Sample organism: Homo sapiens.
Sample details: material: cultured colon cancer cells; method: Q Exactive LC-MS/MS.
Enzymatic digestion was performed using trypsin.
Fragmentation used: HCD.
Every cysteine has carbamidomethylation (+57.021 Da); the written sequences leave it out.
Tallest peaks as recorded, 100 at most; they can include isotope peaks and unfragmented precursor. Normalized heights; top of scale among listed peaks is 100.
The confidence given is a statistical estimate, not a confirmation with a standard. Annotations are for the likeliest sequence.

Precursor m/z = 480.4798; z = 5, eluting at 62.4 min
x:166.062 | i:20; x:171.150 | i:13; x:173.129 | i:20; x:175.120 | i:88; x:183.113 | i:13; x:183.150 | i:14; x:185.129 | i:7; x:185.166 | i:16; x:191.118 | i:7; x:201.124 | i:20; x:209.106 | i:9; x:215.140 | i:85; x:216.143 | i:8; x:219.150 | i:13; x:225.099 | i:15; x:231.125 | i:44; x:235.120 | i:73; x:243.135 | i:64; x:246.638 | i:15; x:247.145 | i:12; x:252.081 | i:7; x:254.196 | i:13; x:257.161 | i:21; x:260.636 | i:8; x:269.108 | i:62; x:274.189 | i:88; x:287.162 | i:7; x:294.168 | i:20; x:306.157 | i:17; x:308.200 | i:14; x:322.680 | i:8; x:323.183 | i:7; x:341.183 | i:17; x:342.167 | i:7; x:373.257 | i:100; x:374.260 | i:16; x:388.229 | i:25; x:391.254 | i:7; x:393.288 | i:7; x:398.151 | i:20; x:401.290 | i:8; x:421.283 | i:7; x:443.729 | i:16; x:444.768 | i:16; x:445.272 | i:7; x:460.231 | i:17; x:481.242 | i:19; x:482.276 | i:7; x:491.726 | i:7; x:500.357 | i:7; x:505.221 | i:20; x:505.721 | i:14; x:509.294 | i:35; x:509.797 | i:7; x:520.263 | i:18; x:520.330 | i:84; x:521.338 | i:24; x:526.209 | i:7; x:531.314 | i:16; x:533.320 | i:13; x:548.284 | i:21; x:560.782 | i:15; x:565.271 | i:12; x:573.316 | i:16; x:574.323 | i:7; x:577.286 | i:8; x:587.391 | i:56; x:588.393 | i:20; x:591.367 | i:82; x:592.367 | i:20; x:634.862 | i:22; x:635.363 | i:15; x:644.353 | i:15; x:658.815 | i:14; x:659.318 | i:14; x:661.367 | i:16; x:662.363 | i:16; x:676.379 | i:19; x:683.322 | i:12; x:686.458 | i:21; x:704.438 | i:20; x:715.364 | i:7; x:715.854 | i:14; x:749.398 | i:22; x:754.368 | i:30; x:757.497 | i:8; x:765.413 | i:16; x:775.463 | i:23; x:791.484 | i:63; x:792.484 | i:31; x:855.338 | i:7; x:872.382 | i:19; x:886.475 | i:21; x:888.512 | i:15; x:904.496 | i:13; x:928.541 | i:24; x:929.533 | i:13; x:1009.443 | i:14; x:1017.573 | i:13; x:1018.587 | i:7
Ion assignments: 175.12 y1, 274.19 y2, 373.26 y3, 520.33 y4, 591.37 y5, 704.44 y6, 791.48 y7, 928.54 y8, 634.86 y11(2+), 243.14 b2, 775.46 b7, 388.23 b7(2+), 444.77 b8(2+), 1017.57 b9, 509.29 b9(2+), 904.50 b16(2+), 257.16 y2-NH3, 215.14 a2, 173.13 internal SL-CO, 183.11 internal SL-H2O, 185.13 internal AL, 201.12 internal SL, 209.11 internal HA, 219.15 internal FV-CO, 225.10 internal HS, 235.12 internal PH, 247.15 internal FV, 306.16 internal PHA, 341.18 internal PDK, 548.28 internal PHALE, 661.37 internal PHALEL, 216.14 a2 iso1, 374.26 y3 iso1, 445.27 b8(2+) iso1, 509.80 b9(2+) iso1, 592.37 y5 iso1, 635.36 y11(2+) iso1, 792.48 y7 iso1
Candidates, best first:
  LEVKPHALELPDKHSLAFVVR | 99%
PTMs: none
Calculated mass: 2397.3532 Da
Precursor mass error: +3.9 ppm
Share of listed intensity explained: 56%
Protein: Ribosomal protein uL30-like (RPL7L1, Q6DKI1)
Precursor neutral mass: 2397.363 Da